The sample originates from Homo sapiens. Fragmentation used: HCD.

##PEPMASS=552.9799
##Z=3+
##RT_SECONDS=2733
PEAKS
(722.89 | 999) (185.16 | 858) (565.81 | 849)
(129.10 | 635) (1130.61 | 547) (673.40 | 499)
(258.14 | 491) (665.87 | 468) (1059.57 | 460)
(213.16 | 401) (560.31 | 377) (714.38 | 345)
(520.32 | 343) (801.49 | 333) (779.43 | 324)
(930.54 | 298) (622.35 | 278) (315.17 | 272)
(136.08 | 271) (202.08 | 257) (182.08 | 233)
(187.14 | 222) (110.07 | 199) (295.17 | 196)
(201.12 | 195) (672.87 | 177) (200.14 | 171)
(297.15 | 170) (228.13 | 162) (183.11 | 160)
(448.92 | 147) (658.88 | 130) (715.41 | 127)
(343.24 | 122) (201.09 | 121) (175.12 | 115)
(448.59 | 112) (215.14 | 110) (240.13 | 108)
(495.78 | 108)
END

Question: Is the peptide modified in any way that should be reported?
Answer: No modification to report.

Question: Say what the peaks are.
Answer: 175.12 y1; 183.11 SL-H2O internal; 185.16 a2; 200.14 LN-CO internal; 201.09 AE internal; 201.12 SL internal; 202.08 NS internal; 213.16 b2; 228.13 LN internal; 240.13 EK-H2O internal; 258.14 EK internal; 297.15 LNS-H2O internal; 315.17 LNS internal; 560.31 y5; 565.81 y10++; 622.35 y11++; 665.87 y12++; 673.40 y6; 714.38 y13-NH3++; 722.89 y13++; 779.43 y14++; 801.49 y7; 930.54 y8; 1059.57 y9; 1130.61 y10

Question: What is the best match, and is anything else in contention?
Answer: {"VLNSLAEEKLQASVR": "99%"}

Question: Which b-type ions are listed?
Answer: b2.

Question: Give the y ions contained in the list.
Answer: y1, y5, y6, y7, y8, y9, y10, y11, y12, y13 and y14.

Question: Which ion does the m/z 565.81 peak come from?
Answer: The peak at m/z 565.81 is y10++: the last 10 residues (AEEKLQASVR), charge 2+.

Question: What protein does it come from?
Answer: Fatty acid synthase (FASN, P49327), residues 1744 to 1758.